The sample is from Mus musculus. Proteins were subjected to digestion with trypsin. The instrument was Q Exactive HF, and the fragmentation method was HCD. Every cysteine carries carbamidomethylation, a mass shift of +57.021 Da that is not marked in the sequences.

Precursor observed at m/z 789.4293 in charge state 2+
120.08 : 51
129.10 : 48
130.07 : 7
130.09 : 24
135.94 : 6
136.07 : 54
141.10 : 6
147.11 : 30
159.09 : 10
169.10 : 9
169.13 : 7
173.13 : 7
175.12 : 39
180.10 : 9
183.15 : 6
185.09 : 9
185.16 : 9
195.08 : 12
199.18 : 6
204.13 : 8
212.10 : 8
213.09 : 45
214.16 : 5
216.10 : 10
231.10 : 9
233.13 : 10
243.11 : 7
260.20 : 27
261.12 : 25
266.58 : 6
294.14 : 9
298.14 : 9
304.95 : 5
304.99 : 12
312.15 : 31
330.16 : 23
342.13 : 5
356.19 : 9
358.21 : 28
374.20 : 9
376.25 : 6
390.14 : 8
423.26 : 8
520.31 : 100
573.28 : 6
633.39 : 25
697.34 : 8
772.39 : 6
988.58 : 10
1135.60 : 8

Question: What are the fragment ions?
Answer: 129.10 is y(1)-H2O, 130.09 is y(1)-NH3, 136.07 is imm(Y), 147.11 is y(1), 213.09 is b(2)-H2O, 231.10 is b(2), 233.13 is internal PY-CO, 243.11 is internal NQ, 260.20 is y(2), 261.12 is internal PY, 312.15 is b(3)-H2O, 330.16 is b(3), 356.19 is internal NQI, 374.20 is internal LPY, 390.14 is internal M[+15.9949]NQ, 423.26 is y(3), 520.31 is y(4), 633.39 is y(5), 988.58 is y(8), 1135.60 is y(9)

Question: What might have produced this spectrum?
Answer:
* ETVIM[+15.9949]NQILPYIK: very high

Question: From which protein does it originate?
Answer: Serine/threonine-protein phosphatase 2A 65 kDa regulatory subunit A beta isoform (Ppp2r1b, Q7TNP2), residues 331 to 343.